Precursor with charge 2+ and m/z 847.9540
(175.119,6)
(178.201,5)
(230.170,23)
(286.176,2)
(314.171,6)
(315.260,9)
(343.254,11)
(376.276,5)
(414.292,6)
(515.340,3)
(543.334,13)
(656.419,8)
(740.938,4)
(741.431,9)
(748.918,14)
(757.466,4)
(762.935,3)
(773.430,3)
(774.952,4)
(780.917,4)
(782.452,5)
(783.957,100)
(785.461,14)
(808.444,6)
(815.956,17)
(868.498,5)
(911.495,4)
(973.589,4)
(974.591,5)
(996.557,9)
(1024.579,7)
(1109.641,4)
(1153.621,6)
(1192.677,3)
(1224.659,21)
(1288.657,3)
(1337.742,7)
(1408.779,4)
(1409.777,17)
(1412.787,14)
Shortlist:
  [+229.1629]-IAELEM[+15.9949]QLM[+15.9949]LSR	confident, 99%
PTMs: a TMT 6/10/11-plex tag on the N-terminus, oxidation on M6 and oxidation on M9 | Elemental formula: C69[13C]4H128N17[15N]O23S2 | Explained intensity: 34% | Taxon: Mus musculus | Measured neutral mass: 1693.893 Da
Annotated peaks: 175.119 [y1], 230.170 [intact tag], 315.260 [a1], 343.254 [b1], 414.292 [b2], 515.340 [a3], 543.334 [b3], 656.419 [b4], 757.466 [a5], 785.461 [b5], 815.956 [parent-CH4SO++], 868.498 [b6-CH4SO], 996.557 [b7-CH4SO], 1109.641 [b8-CH4SO], 1288.657 [y11-CH4SO]

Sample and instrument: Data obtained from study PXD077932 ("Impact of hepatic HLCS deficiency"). The biological material was derived from Mus musculus. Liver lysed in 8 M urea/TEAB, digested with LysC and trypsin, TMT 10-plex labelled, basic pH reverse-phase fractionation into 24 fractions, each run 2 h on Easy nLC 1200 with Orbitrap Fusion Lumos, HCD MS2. Sample conditions: run type: fraction series; material: liver; genotype: Hlcs floxed; time: 24 h fasted; tmt mix: eGFP-injected control and iCre-injected Hlcs liver knockout; fraction: 5. Protease used: trypsin. Fragmentation by HCD; spectra measured on Orbitrap Fusion Lumos.